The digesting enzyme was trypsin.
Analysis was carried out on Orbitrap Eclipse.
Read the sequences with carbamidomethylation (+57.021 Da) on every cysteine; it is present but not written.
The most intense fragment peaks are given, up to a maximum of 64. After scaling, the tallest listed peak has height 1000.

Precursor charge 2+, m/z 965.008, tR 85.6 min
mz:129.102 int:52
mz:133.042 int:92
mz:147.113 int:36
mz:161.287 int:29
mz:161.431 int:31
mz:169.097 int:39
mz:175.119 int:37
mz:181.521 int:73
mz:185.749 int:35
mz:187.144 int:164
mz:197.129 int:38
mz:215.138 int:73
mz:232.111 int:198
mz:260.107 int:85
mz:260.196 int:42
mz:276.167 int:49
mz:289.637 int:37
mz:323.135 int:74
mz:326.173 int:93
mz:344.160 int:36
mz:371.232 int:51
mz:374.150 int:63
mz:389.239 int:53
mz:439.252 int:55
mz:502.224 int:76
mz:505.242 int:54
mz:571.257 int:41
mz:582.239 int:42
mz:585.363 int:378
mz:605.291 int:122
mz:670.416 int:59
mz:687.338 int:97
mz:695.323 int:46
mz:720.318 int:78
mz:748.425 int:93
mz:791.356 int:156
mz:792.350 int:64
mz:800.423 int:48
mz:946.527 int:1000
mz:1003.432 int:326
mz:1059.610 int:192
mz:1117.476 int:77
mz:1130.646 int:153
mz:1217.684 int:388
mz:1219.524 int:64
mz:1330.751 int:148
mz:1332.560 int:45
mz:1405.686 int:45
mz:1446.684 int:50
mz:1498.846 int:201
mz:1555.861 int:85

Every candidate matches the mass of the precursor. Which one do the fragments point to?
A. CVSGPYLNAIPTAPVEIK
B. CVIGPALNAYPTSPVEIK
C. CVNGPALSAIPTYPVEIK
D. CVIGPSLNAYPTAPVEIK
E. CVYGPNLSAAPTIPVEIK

Candidate C, CVNGPALSAIPTYPVEIK.

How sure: 0.99
Matched peaks: 129.102 -> y(1)-H2O+, 133.042 -> a(1)+, 147.113 -> y(1)+, 169.097 -> internal PA, 197.129 -> internal PV, 232.111 -> a(2)+, 260.107 -> b(2)+, 260.196 -> y(2)+, 326.173 -> internal PVE, 371.232 -> y(3)-H2O+, 374.150 -> b(3)+, 389.239 -> y(3)+, 439.252 -> internal PVEI, 582.239 -> b(6)-NH3+, 585.363 -> y(5)+, 687.338 -> internal PTYPVE, 695.323 -> b(7)-NH3+, 748.425 -> y(6)+, 946.527 -> y(8)+, 1059.610 -> y(9)+, 1130.646 -> y(10)+, 1217.684 -> y(11)+, 1330.751 -> y(12)+, 1498.846 -> y(14)+, 1555.861 -> y(15)+